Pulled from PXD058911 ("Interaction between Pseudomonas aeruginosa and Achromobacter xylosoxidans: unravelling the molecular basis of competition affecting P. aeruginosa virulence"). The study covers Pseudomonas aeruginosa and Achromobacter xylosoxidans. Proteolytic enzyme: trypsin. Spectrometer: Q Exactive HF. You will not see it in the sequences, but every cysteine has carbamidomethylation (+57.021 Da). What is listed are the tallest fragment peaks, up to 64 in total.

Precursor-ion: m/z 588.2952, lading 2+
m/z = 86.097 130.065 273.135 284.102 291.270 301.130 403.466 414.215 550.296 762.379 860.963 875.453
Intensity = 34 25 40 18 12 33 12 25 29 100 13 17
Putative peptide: NWLPDFVER [0.90]
Theoretical neutral mass: 1174.5771 Da
Precursor error: -1.1 ppm
Backbone bonds with an ion: 3 of 8
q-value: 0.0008
Neutral mass: 1174.576 Da
Order taken from the database: N1-W2, P4-D5, F6-R9
What each peak is: 550.296 = y4, 762.379 = y6, 875.453 = y7, 301.130 = b2, 414.215 = b3, 284.102 = b2-NH3, 273.135 = a2, 86.097 = immonium L/I